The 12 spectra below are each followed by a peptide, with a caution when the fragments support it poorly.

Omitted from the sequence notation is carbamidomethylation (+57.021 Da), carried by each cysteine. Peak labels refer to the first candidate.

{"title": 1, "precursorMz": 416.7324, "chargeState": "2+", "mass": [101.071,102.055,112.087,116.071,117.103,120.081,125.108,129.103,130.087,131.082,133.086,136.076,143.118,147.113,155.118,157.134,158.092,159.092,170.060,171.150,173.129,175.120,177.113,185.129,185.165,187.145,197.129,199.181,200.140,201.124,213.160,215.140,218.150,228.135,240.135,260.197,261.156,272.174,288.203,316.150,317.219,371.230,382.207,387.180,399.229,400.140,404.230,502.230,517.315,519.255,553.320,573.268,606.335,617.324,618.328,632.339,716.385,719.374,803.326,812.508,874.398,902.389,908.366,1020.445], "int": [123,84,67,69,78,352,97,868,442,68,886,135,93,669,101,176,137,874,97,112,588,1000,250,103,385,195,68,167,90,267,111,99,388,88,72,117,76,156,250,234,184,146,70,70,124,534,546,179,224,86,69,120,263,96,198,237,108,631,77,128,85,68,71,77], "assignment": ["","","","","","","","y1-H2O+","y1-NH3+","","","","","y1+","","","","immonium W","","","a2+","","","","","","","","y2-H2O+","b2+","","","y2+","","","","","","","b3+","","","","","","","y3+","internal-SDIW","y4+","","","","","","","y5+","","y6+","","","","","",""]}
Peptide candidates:
  LSDIWAK, probability 0.90
Modifications: none; Precursor error: +1.4 ppm; Bonds covered: 6 of 6; Stretches of unproven order: none

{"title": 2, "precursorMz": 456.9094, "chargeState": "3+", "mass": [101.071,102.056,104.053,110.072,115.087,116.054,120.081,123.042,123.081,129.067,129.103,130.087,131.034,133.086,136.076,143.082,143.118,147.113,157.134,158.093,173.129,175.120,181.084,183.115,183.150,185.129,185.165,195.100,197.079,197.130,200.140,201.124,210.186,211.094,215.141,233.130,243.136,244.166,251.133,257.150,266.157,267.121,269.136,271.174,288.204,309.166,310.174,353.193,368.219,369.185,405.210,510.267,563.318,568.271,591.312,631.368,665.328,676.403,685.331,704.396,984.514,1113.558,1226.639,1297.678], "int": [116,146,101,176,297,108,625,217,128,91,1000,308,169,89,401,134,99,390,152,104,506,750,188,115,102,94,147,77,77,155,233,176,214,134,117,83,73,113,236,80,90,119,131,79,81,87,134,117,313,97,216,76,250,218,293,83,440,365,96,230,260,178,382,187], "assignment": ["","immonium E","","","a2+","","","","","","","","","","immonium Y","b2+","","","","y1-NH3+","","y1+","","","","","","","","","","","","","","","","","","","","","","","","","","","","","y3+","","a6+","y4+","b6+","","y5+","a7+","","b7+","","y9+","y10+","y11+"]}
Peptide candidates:
  AALEALLPYTER and a sodium ion in place of a proton (+21.982 Da), position not fixed by the fragments, probability 0.90

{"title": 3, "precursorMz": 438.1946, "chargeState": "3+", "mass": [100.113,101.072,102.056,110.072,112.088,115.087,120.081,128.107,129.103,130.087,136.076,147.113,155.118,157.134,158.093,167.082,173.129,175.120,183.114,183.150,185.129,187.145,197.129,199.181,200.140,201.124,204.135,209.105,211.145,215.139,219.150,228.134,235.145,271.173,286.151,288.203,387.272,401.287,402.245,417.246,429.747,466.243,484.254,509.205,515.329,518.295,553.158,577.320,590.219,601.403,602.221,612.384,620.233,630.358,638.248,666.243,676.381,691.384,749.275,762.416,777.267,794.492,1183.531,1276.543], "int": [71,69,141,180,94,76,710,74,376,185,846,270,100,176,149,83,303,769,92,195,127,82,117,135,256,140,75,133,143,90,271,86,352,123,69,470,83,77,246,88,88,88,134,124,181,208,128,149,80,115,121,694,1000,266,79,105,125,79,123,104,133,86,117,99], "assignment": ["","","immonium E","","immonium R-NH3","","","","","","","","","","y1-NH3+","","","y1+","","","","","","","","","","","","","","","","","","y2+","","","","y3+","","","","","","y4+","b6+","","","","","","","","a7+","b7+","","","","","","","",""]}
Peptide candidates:
  ESGPSGIETELR + a calcium ion in place of two protons (+37.947 Da) (site open), probability 0.90

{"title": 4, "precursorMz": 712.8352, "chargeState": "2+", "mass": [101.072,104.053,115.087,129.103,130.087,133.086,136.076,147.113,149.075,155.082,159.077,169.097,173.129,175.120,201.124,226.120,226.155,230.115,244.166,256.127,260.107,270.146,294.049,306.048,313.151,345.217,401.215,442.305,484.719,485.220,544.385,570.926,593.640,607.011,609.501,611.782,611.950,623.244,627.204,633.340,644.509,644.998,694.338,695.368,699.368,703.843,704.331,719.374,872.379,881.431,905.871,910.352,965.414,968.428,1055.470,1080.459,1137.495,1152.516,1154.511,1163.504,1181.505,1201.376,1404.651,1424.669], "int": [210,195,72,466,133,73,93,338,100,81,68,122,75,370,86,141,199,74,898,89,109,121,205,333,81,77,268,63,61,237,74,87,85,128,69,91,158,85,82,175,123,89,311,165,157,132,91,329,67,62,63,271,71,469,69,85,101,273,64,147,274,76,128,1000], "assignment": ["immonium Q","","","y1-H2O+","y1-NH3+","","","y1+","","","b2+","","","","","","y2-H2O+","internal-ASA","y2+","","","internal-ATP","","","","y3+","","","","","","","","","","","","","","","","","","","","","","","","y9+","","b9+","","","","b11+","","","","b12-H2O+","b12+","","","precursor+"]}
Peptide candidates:
  SAQQEASADVATPK, carrying a sodium ion in place of a proton (+21.982 Da) at an undetermined site, probability 0.40
  anything else, probability 0.60

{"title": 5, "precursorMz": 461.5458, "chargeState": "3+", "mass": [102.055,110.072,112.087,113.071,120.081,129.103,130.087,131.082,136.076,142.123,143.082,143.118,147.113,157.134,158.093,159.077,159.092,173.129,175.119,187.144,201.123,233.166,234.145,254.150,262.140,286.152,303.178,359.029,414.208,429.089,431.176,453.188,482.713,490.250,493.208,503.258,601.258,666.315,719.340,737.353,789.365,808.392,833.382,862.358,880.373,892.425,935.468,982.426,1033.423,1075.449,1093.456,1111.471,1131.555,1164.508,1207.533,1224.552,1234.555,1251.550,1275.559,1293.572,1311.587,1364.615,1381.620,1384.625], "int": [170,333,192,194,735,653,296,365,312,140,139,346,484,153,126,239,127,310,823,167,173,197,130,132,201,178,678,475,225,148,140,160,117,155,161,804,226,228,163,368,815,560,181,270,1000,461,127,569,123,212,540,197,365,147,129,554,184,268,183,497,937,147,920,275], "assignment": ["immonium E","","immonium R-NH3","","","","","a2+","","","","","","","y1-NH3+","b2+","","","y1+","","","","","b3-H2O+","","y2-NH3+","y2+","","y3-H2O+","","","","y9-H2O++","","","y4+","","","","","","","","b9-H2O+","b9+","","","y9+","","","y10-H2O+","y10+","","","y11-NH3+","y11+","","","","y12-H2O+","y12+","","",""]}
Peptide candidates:
  ASLEAAIADAEQR plus a calcium ion in place of two protons (+37.947 Da), site not determined, probability 0.90

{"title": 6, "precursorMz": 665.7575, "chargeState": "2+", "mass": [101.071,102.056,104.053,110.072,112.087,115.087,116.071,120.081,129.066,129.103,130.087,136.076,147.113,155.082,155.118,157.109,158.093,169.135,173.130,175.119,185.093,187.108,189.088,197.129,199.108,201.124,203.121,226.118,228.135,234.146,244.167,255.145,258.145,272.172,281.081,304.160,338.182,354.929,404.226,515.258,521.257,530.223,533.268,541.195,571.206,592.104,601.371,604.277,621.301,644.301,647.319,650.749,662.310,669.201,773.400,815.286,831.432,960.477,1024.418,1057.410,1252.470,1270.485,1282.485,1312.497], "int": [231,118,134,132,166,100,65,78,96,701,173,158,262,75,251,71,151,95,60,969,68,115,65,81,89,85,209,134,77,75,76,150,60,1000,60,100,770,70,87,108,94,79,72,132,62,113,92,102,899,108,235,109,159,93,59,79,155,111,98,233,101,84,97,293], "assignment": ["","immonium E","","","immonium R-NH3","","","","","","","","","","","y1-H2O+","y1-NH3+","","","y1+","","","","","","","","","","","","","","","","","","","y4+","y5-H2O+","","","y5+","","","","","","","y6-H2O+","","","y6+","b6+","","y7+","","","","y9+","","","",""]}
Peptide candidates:
  ASDLEDEESAAR and a calcium ion in place of two protons (+37.947 Da), position not fixed by the fragments, probability 0.90

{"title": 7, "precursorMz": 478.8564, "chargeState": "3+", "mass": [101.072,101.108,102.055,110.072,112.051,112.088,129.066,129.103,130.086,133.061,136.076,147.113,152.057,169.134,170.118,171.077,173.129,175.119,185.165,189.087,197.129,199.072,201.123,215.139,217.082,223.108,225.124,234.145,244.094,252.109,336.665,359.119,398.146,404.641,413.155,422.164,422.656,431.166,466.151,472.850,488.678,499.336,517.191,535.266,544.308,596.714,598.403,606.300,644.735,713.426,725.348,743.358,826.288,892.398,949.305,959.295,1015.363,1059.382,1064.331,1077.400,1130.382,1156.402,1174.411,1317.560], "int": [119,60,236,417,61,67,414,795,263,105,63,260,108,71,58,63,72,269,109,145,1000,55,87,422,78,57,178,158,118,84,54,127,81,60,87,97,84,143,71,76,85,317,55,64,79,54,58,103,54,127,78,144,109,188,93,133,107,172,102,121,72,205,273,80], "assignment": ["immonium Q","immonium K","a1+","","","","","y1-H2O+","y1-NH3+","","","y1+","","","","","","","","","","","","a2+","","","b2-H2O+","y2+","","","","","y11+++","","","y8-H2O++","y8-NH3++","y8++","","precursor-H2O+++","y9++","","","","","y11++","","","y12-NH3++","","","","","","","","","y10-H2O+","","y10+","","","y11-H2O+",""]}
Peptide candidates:
  EIDTDSTSQGESK and a calcium ion in place of two protons (+37.947 Da), position not fixed by the fragments, probability 0.90

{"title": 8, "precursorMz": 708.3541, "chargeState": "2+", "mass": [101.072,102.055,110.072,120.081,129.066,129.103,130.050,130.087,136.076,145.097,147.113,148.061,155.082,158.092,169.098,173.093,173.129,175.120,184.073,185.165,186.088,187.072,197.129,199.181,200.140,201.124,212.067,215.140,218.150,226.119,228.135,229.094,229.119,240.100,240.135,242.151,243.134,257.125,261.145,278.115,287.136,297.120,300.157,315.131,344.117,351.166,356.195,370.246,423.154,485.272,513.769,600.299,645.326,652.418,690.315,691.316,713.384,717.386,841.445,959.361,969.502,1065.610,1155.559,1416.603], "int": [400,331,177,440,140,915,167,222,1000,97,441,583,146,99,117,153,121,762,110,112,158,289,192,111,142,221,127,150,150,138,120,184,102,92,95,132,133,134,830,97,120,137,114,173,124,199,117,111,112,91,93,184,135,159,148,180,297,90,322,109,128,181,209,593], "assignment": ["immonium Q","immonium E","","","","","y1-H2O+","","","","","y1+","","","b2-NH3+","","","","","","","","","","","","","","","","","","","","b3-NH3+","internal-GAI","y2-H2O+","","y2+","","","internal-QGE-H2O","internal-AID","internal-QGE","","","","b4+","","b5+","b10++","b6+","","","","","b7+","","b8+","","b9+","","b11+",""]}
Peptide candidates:
  KGAIDDLQQGELE, probability 0.99
Modifications: none; Precursor error: -0.2 ppm; Bonds covered: 9 of 12; Termini: one end was not made by the enzyme; Stretches of unproven order: K1-I4

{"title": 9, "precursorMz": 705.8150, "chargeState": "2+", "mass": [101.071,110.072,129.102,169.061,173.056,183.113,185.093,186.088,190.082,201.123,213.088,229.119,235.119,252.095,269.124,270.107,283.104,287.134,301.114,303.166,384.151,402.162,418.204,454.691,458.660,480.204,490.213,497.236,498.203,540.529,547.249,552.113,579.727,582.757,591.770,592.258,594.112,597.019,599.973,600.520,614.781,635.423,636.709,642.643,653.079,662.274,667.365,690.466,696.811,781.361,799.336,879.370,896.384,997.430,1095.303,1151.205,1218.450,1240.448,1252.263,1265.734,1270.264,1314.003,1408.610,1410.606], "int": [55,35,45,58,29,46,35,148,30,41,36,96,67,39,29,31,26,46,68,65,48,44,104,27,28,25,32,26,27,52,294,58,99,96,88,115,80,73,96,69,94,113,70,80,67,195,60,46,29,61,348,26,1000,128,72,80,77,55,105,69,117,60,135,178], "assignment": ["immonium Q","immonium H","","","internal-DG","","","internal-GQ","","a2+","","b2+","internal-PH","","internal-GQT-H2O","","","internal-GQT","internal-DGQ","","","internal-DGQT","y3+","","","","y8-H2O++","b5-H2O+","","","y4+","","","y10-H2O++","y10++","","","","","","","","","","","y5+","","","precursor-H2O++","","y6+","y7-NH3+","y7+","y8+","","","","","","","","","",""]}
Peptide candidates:
  LDGQTPHDERQD, probability 0.99
Modifications: none; Precursor error: -1.2 ppm; Bonds covered: 7 of 11; Termini: one end was not made by the enzyme; Stretches of unproven order: L1-D2, G3-Q4, R10-D12

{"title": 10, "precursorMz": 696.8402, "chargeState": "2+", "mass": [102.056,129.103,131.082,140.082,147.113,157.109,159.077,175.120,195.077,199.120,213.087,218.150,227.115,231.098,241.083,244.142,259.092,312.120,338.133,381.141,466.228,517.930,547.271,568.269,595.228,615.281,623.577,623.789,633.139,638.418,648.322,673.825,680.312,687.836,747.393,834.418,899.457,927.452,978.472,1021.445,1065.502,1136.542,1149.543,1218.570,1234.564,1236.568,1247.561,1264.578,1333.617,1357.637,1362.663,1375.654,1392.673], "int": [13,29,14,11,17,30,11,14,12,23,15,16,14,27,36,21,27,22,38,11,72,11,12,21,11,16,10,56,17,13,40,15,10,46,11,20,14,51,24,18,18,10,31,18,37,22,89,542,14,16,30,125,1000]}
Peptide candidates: no peptide assigned

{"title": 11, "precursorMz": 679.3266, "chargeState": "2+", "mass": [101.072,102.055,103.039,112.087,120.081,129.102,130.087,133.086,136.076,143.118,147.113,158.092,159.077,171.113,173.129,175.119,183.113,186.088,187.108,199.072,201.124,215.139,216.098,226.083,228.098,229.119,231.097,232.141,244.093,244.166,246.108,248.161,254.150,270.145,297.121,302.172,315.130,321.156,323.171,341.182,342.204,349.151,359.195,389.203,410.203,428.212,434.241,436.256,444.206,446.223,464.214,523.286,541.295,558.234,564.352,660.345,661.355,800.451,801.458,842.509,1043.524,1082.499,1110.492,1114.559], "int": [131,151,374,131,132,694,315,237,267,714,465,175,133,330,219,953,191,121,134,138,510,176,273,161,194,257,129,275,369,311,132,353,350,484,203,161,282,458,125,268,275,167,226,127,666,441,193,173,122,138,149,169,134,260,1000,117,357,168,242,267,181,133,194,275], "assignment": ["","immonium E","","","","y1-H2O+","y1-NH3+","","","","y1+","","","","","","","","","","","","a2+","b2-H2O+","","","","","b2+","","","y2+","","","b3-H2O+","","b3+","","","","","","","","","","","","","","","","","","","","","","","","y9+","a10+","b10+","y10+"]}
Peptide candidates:
  NEATVETLTETK plus a sodium ion in place of a proton (+21.982 Da), site not determined, probability 0.40
  anything else, probability 0.60

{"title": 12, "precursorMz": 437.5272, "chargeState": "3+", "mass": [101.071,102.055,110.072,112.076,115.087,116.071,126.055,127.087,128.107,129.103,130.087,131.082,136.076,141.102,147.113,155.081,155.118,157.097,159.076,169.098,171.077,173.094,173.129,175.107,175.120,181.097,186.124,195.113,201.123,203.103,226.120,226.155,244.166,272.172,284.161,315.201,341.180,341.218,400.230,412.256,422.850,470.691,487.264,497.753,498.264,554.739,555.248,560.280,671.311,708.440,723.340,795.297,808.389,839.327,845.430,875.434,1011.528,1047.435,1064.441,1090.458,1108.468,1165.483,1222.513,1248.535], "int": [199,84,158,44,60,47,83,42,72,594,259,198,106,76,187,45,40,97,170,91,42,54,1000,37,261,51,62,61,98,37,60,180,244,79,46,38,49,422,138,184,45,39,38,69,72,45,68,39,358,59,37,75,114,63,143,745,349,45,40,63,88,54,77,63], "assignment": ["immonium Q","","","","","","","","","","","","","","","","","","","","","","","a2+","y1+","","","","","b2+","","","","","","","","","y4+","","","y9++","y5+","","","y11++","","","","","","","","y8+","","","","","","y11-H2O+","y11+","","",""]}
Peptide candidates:
  TTPATGEQSPGAR plus a calcium ion in place of two protons (+37.947 Da), site not determined, probability 0.40
  anything else, probability 0.60

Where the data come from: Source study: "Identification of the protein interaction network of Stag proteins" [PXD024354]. The analysed material came from Homo sapiens. The study maps chromatin-bound STAG1 (SA1) interaction partners in HCT116 cells with and without acute auxin-induced RAD21 (cohesin) degradation. SA1 immunoprecipitations from untreated, auxin-treated, control siRNA and SA1 siRNA cells, plus IgG mock pulldowns, were compared by label-free quantification in three biological replicates. The protease here was trypsin. Run on Q Exactive. Fragment peaks have been charge-reduced to 1+ wherever their charge could be determined.